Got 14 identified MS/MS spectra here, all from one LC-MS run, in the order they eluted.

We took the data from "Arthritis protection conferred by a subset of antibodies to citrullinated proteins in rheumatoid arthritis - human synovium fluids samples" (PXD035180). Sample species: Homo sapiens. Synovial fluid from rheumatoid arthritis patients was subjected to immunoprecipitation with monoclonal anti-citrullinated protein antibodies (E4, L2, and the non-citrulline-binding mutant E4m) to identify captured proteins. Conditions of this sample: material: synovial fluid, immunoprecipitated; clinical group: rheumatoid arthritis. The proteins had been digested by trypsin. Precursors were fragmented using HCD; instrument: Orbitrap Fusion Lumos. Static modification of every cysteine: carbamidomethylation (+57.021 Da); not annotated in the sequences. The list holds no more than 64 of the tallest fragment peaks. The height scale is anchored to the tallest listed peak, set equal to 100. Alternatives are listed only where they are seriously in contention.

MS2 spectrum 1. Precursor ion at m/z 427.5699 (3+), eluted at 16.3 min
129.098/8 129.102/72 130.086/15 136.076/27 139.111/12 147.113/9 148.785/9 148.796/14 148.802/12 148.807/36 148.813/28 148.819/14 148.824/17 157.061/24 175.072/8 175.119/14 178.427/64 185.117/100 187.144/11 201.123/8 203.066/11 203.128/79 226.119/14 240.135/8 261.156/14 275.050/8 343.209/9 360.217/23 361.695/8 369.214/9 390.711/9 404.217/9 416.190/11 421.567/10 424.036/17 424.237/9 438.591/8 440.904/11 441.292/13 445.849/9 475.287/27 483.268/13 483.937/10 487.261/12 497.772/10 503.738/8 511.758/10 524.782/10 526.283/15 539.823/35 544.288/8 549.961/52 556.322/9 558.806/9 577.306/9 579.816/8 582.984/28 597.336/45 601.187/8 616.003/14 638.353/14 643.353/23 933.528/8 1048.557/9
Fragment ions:
y1 147.113
y2 261.156
y4 475.287
y5 638.353
y9^2+ 539.823
y9^3+ 360.217
y10^2+ 597.336
b2 203.066
b4 416.190
b6 643.353
y1-H2O 129.102
y1-NH3 130.086
a2 175.072
precursor-H2O^3+ 421.567
GRVK internal 441.292
immonium Y 136.076
Peptide: SDGRVKYTLNK
Reliability: 0.99
Alternatives: none
Modified residues: none
Chemical formula: C55H93N17O18
Cleavages seen: 7 of 10
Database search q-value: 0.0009

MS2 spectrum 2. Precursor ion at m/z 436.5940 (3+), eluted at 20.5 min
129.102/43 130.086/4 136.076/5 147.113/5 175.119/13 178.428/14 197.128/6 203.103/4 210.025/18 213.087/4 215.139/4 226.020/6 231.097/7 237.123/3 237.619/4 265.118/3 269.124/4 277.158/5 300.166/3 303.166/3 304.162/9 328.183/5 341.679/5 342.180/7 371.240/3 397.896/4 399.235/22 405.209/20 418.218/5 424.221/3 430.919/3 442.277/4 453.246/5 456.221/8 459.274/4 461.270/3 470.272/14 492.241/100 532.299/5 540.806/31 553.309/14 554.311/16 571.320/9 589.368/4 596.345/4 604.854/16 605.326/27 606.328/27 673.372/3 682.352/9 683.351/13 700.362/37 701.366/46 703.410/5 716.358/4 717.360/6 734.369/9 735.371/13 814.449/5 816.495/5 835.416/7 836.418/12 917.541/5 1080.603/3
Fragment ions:
y1 147.113
y4 461.270
y5 589.368
y6 703.410
y7 816.495
y8 917.541
y8^2+ 459.274
y9 1080.603
y9^2+ 540.806
y10^2+ 604.854
y1-H2O 129.102
y1-NH3 130.086
y10-NH3^2+ 596.345
precursor-NH3^3+ 430.919
immonium Y 136.076
Peptide: VKYTLNKNSLK
Reliability: 0.90
Alternatives: none
Modified residues: none
Chemical formula: C59H102N16O17
Cleavages seen: 8 of 10
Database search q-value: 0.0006
Probably mixed in: KGNVATEISTER (3+, m/z 435.57): y1 175.119, b3 300.166, y2 304.162, b4 399.235, y3 405.209, b5 470.272, y4 492.241, b6 571.320, y5 605.326, b7 700.362, y6 734.369, y7 835.416

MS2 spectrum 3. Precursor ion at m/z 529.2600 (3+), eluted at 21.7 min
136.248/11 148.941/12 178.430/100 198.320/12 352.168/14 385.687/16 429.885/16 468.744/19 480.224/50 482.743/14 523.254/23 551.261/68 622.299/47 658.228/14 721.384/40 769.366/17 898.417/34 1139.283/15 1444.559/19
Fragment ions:
y4 480.224
y5 551.261
y6 622.299
y7 769.366
y8 898.417
b8^2+ 482.743
precursor-H2O^3+ 523.254
Peptide: KTKNSEEFAAAM[Oxidation]SR
Reliability: 0.90
Alternatives: none
Modified residues: oxidation on M12
Chemical formula: C65H108N20O24S
Cleavages seen: 5 of 13
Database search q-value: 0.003

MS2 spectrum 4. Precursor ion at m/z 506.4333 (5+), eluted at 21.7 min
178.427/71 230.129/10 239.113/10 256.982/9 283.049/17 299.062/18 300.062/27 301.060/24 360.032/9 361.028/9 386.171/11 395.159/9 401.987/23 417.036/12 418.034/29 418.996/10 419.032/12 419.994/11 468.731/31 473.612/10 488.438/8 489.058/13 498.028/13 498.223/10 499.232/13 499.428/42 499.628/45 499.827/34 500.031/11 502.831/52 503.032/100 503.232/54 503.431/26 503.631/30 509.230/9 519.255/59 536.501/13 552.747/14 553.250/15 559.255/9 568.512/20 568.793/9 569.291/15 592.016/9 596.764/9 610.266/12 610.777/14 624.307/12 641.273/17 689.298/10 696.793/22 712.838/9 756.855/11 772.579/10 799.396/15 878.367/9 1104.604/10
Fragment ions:
y7 799.396
y8^2+ 468.731
y9^2+ 519.255
y10^2+ 568.793
y12^2+ 712.838
b8^2+ 509.230
b9^2+ 552.747
b11^2+ 696.793
y11-NH3^2+ 624.307
a2 230.129
precursor-H2O^5+ 502.831
precursor-NH3^5+ 503.032
precursor-NH3^5+ M+1 503.232
precursor-NH3^5+ M+2 503.431
precursor-NH3^5+ M+3 503.631
b9^2+ M+1 553.250
Peptide: AWERHSSYSCQVTHEGHTVEK
Reliability: 0.90
Alternatives: none
Modified residues: only the fixed ones
Chemical formula: C107H158N34O36S
Cleavages seen: 6 of 20
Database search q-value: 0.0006

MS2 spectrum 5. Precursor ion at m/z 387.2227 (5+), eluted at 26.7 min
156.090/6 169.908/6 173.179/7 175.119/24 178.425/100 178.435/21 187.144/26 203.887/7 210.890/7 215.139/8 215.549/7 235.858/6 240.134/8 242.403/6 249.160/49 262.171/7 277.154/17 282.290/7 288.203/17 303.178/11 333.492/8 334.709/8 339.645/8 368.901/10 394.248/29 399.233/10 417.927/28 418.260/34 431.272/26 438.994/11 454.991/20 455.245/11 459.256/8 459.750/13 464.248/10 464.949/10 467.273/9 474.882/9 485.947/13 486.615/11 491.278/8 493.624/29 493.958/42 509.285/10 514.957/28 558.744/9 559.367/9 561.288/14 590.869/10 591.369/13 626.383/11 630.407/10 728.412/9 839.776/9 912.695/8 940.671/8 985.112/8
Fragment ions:
y1 175.119
y2 303.178
y3 431.272
y4 559.367
y5 630.407
y10^2+ 590.869
y10^3+ 394.248
y11^2+ 626.383
y11^3+ 417.927
y13^2+ 728.412
y13^3+ 485.947
y14^3+ 514.957
b2 277.154
b4-H2O 459.256
a2 249.160
y11^3+ M+1 418.260
y10^2+ M+1 591.369
Peptide: IYISGM[Oxidation]APRPSLAKKQR
Reliability: 0.99
Alternatives: none
Modified residues: oxidation on M6
Chemical formula: C85H146N26O23S
Cleavages seen: 10 of 16
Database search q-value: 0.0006

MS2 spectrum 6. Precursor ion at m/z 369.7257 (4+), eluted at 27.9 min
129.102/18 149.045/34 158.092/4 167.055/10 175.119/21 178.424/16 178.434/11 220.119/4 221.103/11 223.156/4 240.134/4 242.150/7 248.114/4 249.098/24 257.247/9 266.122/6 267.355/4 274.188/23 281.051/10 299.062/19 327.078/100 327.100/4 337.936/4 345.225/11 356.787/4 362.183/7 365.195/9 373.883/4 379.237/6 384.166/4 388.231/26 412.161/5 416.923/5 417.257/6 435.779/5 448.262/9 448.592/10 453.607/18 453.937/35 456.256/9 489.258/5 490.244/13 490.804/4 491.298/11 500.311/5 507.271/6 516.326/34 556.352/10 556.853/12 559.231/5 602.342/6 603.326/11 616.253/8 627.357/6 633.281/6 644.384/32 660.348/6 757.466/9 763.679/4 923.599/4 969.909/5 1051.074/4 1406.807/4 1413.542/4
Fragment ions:
y1 175.119
y2 274.188
y3 388.231
y4 516.326
y5 644.384
y6 757.466
y6^2+ 379.237
y7^2+ 435.779
y9^2+ 556.352
y10^3+ 416.923
b3 365.195
y1-NH3 158.092
y5-NH3 627.357
y8-NH3^2+ 491.298
QHIQ internal 507.271
y10^3+ M+1 417.257
y9^2+ M+1 556.853
Peptide: VQHIQLLQKNVR
Reliability: 0.99
Alternatives: none
Modified residues: none
Chemical formula: C65H114N22O17
Cleavages seen: 9 of 11
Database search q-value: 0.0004

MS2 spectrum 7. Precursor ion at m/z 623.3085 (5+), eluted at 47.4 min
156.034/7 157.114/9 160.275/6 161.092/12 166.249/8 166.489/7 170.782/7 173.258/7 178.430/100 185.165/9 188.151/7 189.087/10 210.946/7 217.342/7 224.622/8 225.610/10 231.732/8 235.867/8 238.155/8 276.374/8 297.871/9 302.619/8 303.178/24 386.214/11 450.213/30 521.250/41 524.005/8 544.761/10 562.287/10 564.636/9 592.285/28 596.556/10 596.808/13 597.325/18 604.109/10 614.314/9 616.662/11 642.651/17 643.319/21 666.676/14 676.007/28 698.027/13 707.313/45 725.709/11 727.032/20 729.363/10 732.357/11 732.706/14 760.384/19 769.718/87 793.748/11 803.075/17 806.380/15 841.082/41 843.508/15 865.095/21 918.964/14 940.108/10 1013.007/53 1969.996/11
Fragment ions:
y3 303.178
y4 450.213
y4^2+ 225.610
y5 521.250
y6 592.285
y7 707.313
y8 806.380
y11^2+ 544.761
y20^3+ 729.363
b2 189.087
b17^3+ 642.651
b18^2+ 1013.007
b20^3+ 727.032
b21^3+ 769.718
b23^3+ 841.082
y4-CH4SO 386.214
y7-CH4SO 643.319
a2 161.092
Peptide: TSAGTRQPQFISRDWHGVPGQVDAAM[Oxidation]AGR
Reliability: 0.90
Alternatives: none
Modified residues: oxidation on M26
Chemical formula: C132H206N44O42S
Cleavages seen: 11 of 28
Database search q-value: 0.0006

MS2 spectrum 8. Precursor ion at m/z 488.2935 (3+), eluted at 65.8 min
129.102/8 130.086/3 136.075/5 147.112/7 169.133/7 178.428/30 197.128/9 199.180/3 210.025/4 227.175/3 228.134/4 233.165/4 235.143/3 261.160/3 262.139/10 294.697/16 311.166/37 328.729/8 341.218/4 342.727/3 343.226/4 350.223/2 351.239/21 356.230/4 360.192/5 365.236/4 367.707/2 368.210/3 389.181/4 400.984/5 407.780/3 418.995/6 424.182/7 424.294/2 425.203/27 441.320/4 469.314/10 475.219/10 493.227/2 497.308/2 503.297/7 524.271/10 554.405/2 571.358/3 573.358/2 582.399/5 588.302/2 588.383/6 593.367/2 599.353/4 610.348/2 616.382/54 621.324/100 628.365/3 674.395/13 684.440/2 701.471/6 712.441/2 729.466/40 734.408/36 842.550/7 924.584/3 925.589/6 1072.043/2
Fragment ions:
y1 147.112
y2 262.139
y3 425.203
y4 524.271
y5 621.324
y5^2+ 311.166
y6 734.408
y6^2+ 367.707
b2 261.160
b4 503.297
b5 616.382
b6 729.466
b6^2+ 365.236
b7 842.550
y1-H2O 129.102
y1-NH3 130.086
b5-NH3 599.353
b6-NH3 712.441
b6-H2O^2+ 356.230
a2 233.165
a5 588.383
a6 701.471
PV-CO internal 169.133
PV internal 197.128
II-CO internal 199.180
II internal 227.175
NI internal 228.134
NII internal 341.218
PVY internal 360.192
LKNI internal 469.314
PVYD internal 475.219
immonium Y 136.075
Peptide: FLKNIILPVYDK
Reliability: 0.99
Alternatives: none
Modified residues: none
Chemical formula: C72H115N15O17
Cleavages seen: 9 of 11
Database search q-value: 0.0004

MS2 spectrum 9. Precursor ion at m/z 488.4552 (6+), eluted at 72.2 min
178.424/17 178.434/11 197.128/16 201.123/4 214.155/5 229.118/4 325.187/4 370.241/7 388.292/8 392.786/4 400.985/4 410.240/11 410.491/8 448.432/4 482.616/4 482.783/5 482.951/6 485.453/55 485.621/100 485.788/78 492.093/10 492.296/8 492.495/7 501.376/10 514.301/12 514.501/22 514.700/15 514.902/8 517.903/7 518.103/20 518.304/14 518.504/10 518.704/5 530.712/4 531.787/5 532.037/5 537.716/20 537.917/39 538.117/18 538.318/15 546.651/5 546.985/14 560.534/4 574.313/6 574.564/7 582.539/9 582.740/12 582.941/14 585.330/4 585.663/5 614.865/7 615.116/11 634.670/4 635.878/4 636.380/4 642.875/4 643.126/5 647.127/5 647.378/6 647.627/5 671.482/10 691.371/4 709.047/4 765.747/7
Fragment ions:
y3 388.292
y4 501.376
y6 671.482
y7^2+ 392.786
y13^3+ 514.301
y14^3+ 546.651
b11-H2O^2+ 635.878
a2 214.155
precursor-H2O^6+ 485.453
precursor-NH3^6+ 485.621
precursor-NH3^6+ M+1 485.788
b11-H2O^2+ M+1 636.380
Peptide: QLVEIEKVVLHPNYHQVDIGLIKLK
Reliability: 0.90
Alternatives: none
Modified residues: none
Chemical formula: C136H225N35O36
Cleavages seen: 6 of 24
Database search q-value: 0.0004

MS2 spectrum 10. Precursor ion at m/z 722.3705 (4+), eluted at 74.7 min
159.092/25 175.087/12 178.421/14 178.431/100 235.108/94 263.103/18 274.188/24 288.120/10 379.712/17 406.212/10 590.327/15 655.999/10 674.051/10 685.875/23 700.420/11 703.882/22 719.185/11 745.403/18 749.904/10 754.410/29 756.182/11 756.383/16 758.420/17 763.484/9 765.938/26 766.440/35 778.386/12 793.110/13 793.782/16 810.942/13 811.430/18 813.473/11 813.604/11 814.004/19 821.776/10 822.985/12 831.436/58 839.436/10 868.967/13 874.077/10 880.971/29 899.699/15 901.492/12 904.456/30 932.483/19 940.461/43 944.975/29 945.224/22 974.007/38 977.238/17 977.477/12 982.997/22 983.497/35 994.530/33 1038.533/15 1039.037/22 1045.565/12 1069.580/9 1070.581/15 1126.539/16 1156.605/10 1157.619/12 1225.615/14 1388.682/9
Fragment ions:
y2 274.188
y12^2+ 685.875
y13^2+ 749.904
y14^2+ 831.436
y15^2+ 880.971
y16^2+ 974.007
y17^2+ 1038.533
b7^2+ 406.212
b8 940.461
b9 1126.539
b10 1225.615
b11 1388.682
immonium W 159.092
y17^2+ M+1 1039.037
Peptide: RNLQNNAEWVYQGAIRQIDDIDVR
Reliability: 0.90
Alternatives: none
Modified residues: none
Chemical formula: C124H196N40O40
Cleavages seen: 7 of 23
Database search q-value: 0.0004

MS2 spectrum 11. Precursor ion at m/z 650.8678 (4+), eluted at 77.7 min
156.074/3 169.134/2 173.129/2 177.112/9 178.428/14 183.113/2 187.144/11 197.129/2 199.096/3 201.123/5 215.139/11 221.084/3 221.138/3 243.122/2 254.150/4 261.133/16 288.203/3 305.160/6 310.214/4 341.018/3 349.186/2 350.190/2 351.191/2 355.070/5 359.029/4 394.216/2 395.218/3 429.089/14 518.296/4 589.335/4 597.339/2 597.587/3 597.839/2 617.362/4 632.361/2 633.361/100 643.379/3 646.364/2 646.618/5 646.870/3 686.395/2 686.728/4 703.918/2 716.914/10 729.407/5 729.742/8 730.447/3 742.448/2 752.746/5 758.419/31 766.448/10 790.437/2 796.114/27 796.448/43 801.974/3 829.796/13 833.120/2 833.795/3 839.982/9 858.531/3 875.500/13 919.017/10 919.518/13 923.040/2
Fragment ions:
y2 288.203
y4 518.296
y5 617.362
y6 730.447
y17^3+ 686.395
y18^3+ 729.407
y19^3+ 758.419
y20^3+ 796.114
y20^4+ 597.339
y21^3+ 829.796
b2 215.139
b2-H2O 197.129
b3-H2O 310.214
a2 187.144
precursor-H2O^4+ 646.364
precursor-NH3^4+ 646.618
y20^4+ M+1 597.587
y20^4+ M+2 597.839
precursor-NH3^4+ M+1 646.870
y17^3+ M+1 686.728
y18^3+ M+1 729.742
y20^3+ M+1 796.448
Peptide: LTISEQNIQRANLFNKLVTELR
Reliability: 0.90
Alternatives: none
Modified residues: none
Chemical formula: C114H194N34O35
Cleavages seen: 9 of 21
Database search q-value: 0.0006

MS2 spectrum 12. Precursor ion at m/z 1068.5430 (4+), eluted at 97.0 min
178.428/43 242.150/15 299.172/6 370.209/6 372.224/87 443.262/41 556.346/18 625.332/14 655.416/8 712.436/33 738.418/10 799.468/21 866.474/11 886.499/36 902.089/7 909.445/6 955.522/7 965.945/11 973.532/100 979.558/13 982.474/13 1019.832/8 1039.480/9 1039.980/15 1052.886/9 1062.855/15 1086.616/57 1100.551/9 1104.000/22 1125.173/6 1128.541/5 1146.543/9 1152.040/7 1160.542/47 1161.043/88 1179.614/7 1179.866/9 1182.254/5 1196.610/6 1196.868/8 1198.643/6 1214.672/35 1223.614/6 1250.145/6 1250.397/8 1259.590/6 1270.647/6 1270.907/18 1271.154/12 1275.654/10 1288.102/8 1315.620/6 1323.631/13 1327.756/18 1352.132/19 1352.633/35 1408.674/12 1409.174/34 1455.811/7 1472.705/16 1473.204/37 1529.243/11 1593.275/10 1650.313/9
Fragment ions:
y4 372.224
y5 443.262
y6 556.346
y7 655.416
y8 712.436
y9 799.468
y10 886.499
y11 973.532
y12 1086.616
y13 1214.672
y14 1327.756
y15 1455.811
b8 909.445
b16^2+ 965.945
b17^2+ 1039.480
b18^2+ 1104.000
b19^2+ 1160.542
b21^2+ 1259.590
b22^2+ 1288.102
b23^2+ 1323.631
b24^2+ 1352.132
b25^2+ 1408.674
b26^2+ 1472.705
b27^2+ 1529.243
b27^3+ 1019.832
b28^2+ 1593.275
y11-H2O 955.522
LQ internal 242.150
GLQ internal 299.172
QLQ internal 370.209
b17^2+ M+1 1039.980
b19^2+ M+1 1161.043
b24^2+ M+1 1352.633
b25^2+ M+1 1409.174
b26^2+ M+1 1473.204
Peptide: GSKNDFFLHYIFM[Oxidation]ENAFELPTGAGLQLQISSSGVIAPGAK
Reliability: 0.99
Alternatives: none
Modified residues: oxidation on M13
Chemical formula: C195H296N48O58S
Cleavages seen: 21 of 39
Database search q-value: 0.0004

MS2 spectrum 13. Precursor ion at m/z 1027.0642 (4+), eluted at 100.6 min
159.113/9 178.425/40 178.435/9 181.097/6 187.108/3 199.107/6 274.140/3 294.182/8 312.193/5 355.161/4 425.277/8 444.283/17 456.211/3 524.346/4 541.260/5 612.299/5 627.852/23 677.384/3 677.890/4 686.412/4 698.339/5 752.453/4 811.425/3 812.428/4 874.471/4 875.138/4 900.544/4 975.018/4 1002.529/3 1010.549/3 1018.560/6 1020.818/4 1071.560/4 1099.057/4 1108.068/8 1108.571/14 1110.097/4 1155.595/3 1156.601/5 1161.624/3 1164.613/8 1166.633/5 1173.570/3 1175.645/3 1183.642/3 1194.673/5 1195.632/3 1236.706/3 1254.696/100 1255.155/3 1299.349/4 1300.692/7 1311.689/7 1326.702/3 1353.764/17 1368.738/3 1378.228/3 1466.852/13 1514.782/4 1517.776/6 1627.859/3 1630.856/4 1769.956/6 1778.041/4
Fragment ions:
y4 444.283
y6 686.412
y8 900.544
y11 1254.696
y11^2+ 627.852
y12 1353.764
y12^2+ 677.384
y13 1466.852
y16 1778.041
b2 187.108
b3 274.140
b12 1156.601
b14 1326.702
b22^2+ 1108.068
b23^2+ 1164.613
b6-H2O 541.260
b7-H2O 612.299
b17-H2O^2+ 811.425
b22-H2O^2+ 1099.057
b23-H2O^2+ 1155.595
b25-NH3^2+ 1255.155
b26-NH3^2+ 1311.689
a2 159.113
PT-H2O internal 181.097
PT internal 199.107
LPT-H2O internal 294.182
LPT internal 312.193
PEQ internal 355.161
LPTI internal 425.277
PEQT internal 456.211
PTIIV internal 524.346
PEQTIE internal 698.339
y12^2+ M+1 677.890
b22^2+ M+1 1108.571
Peptide: SVSDGIAALDLNAVANKIADFELPTIIVPEQTIEIPSIK
Reliability: 0.90
Alternatives: none
Modified residues: none
Chemical formula: C185H306N44O60
Cleavages seen: 12 of 38
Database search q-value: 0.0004

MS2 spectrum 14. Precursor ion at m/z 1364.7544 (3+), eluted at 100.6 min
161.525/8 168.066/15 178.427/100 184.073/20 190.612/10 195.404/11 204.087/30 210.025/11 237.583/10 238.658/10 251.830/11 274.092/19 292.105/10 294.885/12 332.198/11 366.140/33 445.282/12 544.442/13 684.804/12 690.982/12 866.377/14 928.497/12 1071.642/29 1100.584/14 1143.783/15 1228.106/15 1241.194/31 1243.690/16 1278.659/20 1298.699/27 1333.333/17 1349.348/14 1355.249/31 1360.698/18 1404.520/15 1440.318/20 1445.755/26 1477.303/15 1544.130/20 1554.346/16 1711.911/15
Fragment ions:
y10 1071.642
y12 1243.690
y14 1445.755
y24^2+ 1241.194
y25^2+ 1298.699
y26^2+ 1355.249
y28^2+ 1440.318
b3 332.198
b4 445.282
b10 1100.584
Peptide: AIFILNEANNLGLLDPNSVSLIILVSDGDPTVGELKLSK
Reliability: 0.90
Alternatives: none
Modified residues: none
Chemical formula: C184H307N45O59
Cleavages seen: 10 of 38
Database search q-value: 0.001